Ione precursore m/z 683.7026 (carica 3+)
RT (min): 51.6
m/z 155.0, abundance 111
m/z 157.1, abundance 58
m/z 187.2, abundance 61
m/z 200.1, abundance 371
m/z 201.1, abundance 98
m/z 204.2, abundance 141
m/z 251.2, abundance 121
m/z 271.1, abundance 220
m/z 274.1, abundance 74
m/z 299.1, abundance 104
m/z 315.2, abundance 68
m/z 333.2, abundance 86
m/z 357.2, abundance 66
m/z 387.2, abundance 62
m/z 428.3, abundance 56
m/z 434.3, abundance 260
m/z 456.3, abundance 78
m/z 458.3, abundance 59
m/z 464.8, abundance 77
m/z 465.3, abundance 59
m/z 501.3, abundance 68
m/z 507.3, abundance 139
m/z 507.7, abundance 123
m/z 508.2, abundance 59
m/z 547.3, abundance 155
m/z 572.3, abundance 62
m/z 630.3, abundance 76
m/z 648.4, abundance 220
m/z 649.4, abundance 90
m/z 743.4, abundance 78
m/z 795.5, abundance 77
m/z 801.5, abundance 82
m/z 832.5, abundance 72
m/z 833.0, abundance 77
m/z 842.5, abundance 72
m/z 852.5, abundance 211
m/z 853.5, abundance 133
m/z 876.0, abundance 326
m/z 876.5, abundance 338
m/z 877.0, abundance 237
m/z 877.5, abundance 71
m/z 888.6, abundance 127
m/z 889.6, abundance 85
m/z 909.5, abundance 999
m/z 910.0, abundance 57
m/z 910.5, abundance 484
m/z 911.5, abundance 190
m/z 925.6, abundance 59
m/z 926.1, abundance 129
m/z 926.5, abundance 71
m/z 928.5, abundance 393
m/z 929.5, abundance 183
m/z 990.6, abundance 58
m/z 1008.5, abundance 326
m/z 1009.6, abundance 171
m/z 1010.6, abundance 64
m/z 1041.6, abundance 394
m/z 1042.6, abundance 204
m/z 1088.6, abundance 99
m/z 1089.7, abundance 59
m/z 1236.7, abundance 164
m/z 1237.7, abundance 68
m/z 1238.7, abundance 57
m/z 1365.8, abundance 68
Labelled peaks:
y2 204.2
y3 333.2
y4 434.3
y5 547.3
y5^2 274.1
y6 648.4
y8 852.5
y9 909.5
y10 1008.5
y12 1236.7
y16^2 832.5
y17^2 876.0
y18^2 925.6
b3 200.1
b4 299.1
b6 501.3
b6^2 251.2
b7 572.3
b10 928.5
b10^2 464.8
b11 1041.6
y2-17 187.2
y3-18 315.2
y6-18 630.3
y10-18 990.6
a4 271.1
y6 isotope 649.4
y8 isotope 853.5
b10 isotope 929.5
y10 isotope 1009.6
b11 isotope 1042.6
y12 isotope 1237.7
Potential peptides:
* AGAVSDAIKDIVGGFTITEGK (99%)
Chemical formula: C90H149N23O31
Precursor mass error: +3.4 ppm
Cleavages seen: 15 of 20
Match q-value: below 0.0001
From protein: Nitrogen regulatory protein P-II (Nmar_1523, A9A4W5)
Species: Nitrosopumilus maritimus
Observed mass: 2048.086 Da
Residues whose order the peaks leave open: A1-A3, I8-K9, G14-F15, G20-K21

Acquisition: The sample comes from Nitrosopumilus maritimus SCM1. Sample conditions: strain: SCM1; material: whole cells; medium: trace metal clean medium with 1 mM ammonia. Digestion was done with trypsin. The instrument was Orbitrap Fusion. Fragment masses are of low resolution, good to about 0.5 m/z.